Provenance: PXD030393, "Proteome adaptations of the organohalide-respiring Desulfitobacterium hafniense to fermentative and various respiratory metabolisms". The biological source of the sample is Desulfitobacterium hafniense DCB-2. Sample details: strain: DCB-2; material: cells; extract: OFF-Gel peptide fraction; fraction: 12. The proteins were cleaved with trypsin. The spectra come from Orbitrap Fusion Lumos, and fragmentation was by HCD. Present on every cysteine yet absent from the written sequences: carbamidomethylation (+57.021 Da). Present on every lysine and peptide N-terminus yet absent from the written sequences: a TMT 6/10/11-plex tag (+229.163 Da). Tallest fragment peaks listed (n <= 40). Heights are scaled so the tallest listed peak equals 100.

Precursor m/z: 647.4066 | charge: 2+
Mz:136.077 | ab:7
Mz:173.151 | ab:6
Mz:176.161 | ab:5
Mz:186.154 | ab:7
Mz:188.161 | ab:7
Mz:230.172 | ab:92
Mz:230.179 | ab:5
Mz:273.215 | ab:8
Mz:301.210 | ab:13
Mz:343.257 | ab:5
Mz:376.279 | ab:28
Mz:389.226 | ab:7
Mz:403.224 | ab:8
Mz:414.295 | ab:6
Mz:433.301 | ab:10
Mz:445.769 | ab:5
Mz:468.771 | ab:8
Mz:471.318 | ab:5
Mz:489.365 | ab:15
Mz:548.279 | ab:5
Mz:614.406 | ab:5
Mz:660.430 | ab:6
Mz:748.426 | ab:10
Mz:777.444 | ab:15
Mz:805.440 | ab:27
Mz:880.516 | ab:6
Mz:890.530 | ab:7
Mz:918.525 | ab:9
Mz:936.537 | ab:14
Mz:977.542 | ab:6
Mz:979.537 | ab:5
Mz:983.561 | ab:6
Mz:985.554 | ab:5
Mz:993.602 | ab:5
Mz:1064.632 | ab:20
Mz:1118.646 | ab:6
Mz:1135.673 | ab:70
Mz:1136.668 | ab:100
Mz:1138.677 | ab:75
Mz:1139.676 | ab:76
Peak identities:
  376.279 y1 +K
  433.301 y2 +G
  660.430 y4 +NL
  880.516 y6 +GY
  993.602 y7 +L
  301.210 b1 +A
  414.295 b2 +L
  471.318 b3 +G
  748.426 b5 +YN
  918.525 b7 +LG
  273.215 a1
  136.077 imm(Y)
  230.172 whole tag
Candidates, best first: {"ALGYNLGK": 0.99}
Mods: only the fixed ones | Monoisotopic mass: 1292.7858 Da | From protein: tRNA threonylcarbamoyladenosine biosynthesis protein TsaE (Dhaf_1390, B8G2C8) | Protein's organism: Desulfitobacterium hafniense | Cleavage: one end was not made by the enzyme | Order taken from the database: none